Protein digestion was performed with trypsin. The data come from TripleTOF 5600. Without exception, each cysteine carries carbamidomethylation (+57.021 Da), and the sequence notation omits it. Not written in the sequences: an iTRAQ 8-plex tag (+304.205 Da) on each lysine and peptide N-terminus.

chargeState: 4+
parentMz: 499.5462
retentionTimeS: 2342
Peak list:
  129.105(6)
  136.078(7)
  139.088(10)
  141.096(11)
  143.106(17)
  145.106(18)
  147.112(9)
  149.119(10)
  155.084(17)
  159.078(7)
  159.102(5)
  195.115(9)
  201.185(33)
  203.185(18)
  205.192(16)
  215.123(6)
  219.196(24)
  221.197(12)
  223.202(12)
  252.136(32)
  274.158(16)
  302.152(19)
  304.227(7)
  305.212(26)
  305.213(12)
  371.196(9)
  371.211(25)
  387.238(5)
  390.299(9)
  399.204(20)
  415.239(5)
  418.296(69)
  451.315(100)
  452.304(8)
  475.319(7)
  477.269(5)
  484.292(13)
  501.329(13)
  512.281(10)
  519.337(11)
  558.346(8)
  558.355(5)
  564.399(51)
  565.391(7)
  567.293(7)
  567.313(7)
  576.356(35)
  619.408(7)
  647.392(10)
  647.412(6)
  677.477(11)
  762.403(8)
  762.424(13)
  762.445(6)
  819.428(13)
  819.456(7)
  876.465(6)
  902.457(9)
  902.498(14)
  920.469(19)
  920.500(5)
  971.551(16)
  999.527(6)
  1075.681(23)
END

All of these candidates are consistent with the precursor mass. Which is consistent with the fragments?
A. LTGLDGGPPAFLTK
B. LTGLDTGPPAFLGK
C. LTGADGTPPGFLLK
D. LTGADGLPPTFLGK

Answer C: LTGADGTPPGFLLK. How many b and y ions does each candidate match? 4 for A, 4 for B, 11 for C and 7 for D.

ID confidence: firm, 99%
Marked peaks: 451.315 = y1, 418.296 = b1, 564.399 = y2, 576.356 = b3, 305.212 = tag ion, 1075.681 = y7, 399.204 = int(PPGF), 902.498 = b7-18, 501.329 = b2-18, 762.424 = b5, 519.337 = b2, 677.477 = y3, 512.281 = int(PPGFL), 390.299 = a1, 619.408 = a4, 819.456 = b6, 999.527 = b8-18, 647.412 = b4, 558.355 = b3-18, 920.500 = b7